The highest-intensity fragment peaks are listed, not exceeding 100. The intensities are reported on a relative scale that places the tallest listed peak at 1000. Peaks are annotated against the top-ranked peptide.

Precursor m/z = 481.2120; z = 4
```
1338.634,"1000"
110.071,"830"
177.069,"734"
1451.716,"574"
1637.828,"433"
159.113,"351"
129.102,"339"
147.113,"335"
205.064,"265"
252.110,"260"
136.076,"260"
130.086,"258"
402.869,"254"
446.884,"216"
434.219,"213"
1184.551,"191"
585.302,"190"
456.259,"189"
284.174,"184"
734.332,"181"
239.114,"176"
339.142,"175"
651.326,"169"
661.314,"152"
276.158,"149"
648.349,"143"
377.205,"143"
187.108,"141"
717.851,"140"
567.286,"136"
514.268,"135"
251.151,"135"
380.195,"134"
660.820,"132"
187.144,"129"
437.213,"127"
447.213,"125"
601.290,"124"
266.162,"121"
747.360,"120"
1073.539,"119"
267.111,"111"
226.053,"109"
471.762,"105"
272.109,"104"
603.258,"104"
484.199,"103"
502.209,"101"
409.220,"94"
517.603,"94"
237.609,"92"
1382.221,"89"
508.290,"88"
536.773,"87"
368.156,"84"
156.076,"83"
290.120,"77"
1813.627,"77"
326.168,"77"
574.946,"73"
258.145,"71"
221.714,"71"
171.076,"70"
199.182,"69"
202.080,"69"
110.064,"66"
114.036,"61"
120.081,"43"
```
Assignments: 110.071 (H immonium), 129.102 (y1-H2O), 130.086 (y1-NH3), 147.113 (y1), 177.069 (a2), 205.064 (b2), 239.114 (int HT), 251.151 (int LH), 252.110 (int HN), 258.145 (y2-H2O), 267.111 (int HE), 276.158 (y2), 326.168 (y5^2+), 368.156 (int HTE), 377.205 (y3), 380.195 (int LHE), 437.213 (int LHEG), 446.884 (y11^3+), 514.268 (y4), 517.603 (y13^3+), 536.773 (y9^2+), 601.290 (y10^2+), 651.326 (y5), 660.820 (y11-H2O^2+), 661.314 (y11-NH3^2+), 717.851 (y12-NH3^2+), 747.360 (y6-H2O), 1184.551 (y10-NH3), 1338.634 (y11), 1451.716 (y12)
Candidates:
* TCS[+79.9663]VLHEGLHNHHTEK 0.85
* T[+79.9663]CSVLHEGLHNHHTEK 0.05
Positional isomers that this scan does not fully resolve.
Measured neutral mass: 1920.819 Da

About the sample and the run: Taxon: Homo sapiens. Conditions of this sample: strain: HEK293T; material: cells; treatment: insulin; dose: 100 nM; time: 30 min; extract: anti-FLAG immunoprecipitation. Digestion was done with trypsin. Instrument = Orbitrap Fusion Lumos. The software merged each recognised isotope cluster into one peak at charge 1.